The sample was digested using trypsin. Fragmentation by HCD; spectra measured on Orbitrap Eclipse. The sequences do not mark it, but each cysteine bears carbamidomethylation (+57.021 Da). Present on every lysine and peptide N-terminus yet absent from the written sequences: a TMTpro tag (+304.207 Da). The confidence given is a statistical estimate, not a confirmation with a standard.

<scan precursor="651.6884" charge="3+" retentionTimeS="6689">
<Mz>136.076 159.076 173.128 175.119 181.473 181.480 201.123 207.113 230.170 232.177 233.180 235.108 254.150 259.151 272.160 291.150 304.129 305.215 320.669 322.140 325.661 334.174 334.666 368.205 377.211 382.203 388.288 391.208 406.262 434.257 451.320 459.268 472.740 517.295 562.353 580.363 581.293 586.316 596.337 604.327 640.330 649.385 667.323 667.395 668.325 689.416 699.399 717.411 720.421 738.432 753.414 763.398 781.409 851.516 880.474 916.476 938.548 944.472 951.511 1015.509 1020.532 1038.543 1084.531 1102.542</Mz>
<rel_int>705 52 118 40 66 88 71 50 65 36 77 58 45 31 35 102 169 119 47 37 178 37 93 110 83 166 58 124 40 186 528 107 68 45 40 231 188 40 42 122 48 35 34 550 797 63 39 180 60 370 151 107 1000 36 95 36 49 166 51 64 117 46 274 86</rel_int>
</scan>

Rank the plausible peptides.
EM[+15.9949]SLYASLASEK
Probability correct: 0.99

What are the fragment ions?
781.409	b4
668.325	b3
136.076	immonium Y
667.395	y3
451.320	y1
738.432	y4
1084.531	b7-H2O
580.363	y2
581.293	b2
434.257	b1
717.411	b4-CH4SO
304.129	internal YAS-H2O
944.472	b5
753.414	a4
604.327	b3-CH4SO
305.215	cleaved tag
173.128	internal SL-CO
763.398	b4-H2O
880.474	b5-CH4SO
1102.542	b7
201.123	internal SL
1015.509	b6
720.421	y4-H2O
235.108	internal YA
159.076	internal AS
951.511	b6-CH4SO
207.113	internal YA-CO
938.548	y6
640.330	a3
1038.543	b7-CH4SO
517.295	b2-CH4SO
254.150	internal ASL-H2O
562.353	y2-H2O
406.262	a1
322.140	internal YAS
851.516	y5
916.476	a5
272.160	internal ASL
649.385	y3-H2O

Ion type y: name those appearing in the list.
y1, y2, y3, y4, y5 and y6.

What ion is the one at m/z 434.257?
m/z 434.257 is due to b1, that is, the first residue (E), charge 1+.